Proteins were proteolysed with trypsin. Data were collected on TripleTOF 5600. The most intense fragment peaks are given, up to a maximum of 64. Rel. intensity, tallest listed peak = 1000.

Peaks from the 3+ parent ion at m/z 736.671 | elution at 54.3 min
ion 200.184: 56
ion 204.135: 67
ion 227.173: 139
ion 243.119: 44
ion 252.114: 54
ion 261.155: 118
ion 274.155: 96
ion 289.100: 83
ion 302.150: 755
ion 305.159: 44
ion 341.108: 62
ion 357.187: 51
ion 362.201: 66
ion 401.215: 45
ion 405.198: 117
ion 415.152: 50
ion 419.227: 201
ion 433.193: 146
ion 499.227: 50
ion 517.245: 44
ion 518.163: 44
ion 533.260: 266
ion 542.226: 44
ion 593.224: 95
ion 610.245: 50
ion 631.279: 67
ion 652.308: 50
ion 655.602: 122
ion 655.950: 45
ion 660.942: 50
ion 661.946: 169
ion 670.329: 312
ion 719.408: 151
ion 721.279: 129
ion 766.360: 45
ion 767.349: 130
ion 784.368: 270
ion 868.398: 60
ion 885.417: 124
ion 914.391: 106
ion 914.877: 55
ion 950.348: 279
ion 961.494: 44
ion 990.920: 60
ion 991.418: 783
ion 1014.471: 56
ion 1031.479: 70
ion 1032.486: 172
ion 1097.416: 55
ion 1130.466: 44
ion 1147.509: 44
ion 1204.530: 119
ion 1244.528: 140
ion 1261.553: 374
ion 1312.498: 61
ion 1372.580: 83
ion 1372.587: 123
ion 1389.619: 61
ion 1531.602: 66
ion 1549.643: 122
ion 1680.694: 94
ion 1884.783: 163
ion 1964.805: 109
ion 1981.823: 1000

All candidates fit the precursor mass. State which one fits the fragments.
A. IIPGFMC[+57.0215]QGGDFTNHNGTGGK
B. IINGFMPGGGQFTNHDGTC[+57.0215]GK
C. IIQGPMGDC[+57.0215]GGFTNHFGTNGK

Choice A (IIPGFMC[+57.0215]QGGDFTNHNGTGGK). The b and y ion matches total 21 for A, 4 for B and 5 for C.

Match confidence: confident, 99%
Annotated peaks:
204.135 y(2)
227.173 b(2)
261.155 y(3)
302.150 int(PGF)
362.201 y(4)
401.215 y(5)-H2O
419.227 y(5)
433.193 int(PGFM)
533.260 y(6)
593.224 int(PGFMC[+57.0215])
631.279 y(13) 2+
652.308 y(7)-H2O
670.329 y(7)
721.279 int(PGFMC[+57.0215]Q)
766.360 y(8)-H2O
767.349 y(8)-NH3
784.368 y(8)
868.398 y(9)-NH3
885.417 y(9)
914.391 y(17) 2+
991.418 y(19) 2+
1014.471 y(10)-H2O
1032.486 y(10)
1130.466 y(11)-NH3
1147.509 y(11)
1204.530 y(12)
1244.528 y(13)-NH3
1261.553 y(13)
1372.587 y(14)-NH3
1389.619 y(14)
1549.643 y(15)
1680.694 y(16)
1884.783 y(18)
1964.805 y(19)-NH3
1981.823 y(19)